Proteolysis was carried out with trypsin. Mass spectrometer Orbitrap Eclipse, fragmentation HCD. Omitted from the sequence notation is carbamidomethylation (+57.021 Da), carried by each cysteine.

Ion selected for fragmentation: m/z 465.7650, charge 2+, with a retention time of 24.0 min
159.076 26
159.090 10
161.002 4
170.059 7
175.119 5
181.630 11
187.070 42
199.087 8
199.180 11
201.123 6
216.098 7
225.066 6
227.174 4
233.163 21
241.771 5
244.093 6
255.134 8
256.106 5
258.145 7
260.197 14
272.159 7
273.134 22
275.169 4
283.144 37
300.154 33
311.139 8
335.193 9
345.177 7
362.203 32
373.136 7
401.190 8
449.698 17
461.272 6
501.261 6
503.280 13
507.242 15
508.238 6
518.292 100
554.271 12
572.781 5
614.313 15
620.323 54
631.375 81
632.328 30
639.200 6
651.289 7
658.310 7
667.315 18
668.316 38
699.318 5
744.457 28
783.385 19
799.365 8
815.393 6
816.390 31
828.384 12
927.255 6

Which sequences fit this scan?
{"DALLGVSQK": "confident, 99%"}

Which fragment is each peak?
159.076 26 a2
159.090 10 unassigned
161.002 4 unassigned
170.059 7 unassigned
175.119 5 unassigned
181.630 11 unassigned
187.070 42 b2
199.087 8 unassigned
199.180 11 int. LL-CO
201.123 6 unassigned
216.098 7 int. SQ
225.066 6 unassigned
227.174 4 int. LL
233.163 21 unassigned
241.771 5 unassigned
244.093 6 unassigned
255.134 8 unassigned
256.106 5 unassigned
258.145 7 y2-NH3
260.197 14 unassigned
272.159 7 a3
273.134 22 unassigned
275.169 4 y2
283.144 37 unassigned
300.154 33 b3
311.139 8 unassigned
335.193 9 unassigned
345.177 7 y3-NH3
362.203 32 y3
373.136 7 unassigned
401.190 8 unassigned
449.698 17 unassigned
461.272 6 y4
501.261 6 y5-NH3
503.280 13 unassigned
507.242 15 unassigned
508.238 6 unassigned
518.292 100 y5
554.271 12 unassigned
572.781 5 unassigned
614.313 15 unassigned
620.323 54 unassigned
631.375 81 y6
632.328 30 unassigned
639.200 6 unassigned
651.289 7 unassigned
658.310 7 unassigned
667.315 18 unassigned
668.316 38 unassigned
699.318 5 unassigned
744.457 28 y7
783.385 19 unassigned
799.365 8 unassigned
815.393 6 unassigned
816.390 31 unassigned
828.384 12 unassigned
927.255 6 unassigned

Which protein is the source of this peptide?
Mitochondrial outer membrane protein OM45 (OM45, P16547), residues 72 to 80.

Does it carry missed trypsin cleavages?
Zero.

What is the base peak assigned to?
The m/z 518.292 peak is y5, meaning the last 5 residues (GVSQK), charge 1+.

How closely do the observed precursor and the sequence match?
The calculated m/z equals 465.7664; accordingly, the error equals -3.0 ppm.